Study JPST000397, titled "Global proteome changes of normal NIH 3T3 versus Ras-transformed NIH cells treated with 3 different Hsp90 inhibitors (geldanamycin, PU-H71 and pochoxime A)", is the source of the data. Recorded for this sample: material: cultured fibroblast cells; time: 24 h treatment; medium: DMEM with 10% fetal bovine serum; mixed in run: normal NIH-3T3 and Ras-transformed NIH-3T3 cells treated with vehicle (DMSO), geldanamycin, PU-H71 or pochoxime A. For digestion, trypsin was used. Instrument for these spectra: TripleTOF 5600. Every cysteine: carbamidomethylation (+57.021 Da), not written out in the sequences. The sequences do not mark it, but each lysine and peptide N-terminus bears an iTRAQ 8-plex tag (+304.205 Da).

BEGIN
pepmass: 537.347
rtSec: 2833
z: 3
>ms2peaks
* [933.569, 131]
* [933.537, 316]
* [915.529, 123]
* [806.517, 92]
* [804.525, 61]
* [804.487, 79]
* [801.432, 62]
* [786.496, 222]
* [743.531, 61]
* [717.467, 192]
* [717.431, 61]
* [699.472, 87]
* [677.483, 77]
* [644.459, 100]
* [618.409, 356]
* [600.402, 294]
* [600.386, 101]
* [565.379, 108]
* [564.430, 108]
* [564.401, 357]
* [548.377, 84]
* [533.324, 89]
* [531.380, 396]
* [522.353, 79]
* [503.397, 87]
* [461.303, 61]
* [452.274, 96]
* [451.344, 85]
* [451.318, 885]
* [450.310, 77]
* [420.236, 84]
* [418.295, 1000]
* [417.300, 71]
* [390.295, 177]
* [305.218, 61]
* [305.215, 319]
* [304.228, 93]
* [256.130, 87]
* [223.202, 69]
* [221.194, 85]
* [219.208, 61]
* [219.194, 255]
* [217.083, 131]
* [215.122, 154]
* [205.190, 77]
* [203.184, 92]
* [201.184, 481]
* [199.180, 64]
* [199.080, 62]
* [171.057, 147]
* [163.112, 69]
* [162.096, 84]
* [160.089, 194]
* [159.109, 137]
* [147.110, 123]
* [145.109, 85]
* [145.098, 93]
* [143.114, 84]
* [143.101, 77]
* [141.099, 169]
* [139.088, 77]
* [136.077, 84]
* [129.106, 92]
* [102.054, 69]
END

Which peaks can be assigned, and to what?
m/z 102.054: imm(E)
m/z 217.083: internal-SE
m/z 390.295: a1
m/z 418.295: b1
m/z 451.318: y1
m/z 531.380: b2
m/z 564.401: y2
m/z 600.402: b3-H2O
m/z 618.409: b3
m/z 677.483: y3
m/z 699.472: b4-H2O
m/z 717.467: b4
m/z 786.496: b5-H2O
m/z 806.517: y4
m/z 915.529: b6-H2O

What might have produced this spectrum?
ILSVSELLK
P(correct): 99%
Next best: -

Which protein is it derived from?
Neuroblastoma amplified sequence (Nbas, E9Q411), residues 1042 to 1050.

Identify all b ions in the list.
b1, b2, b3 and b4.

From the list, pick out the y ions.
y1, y2, y3 and y4.

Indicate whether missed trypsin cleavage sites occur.
No missed sites.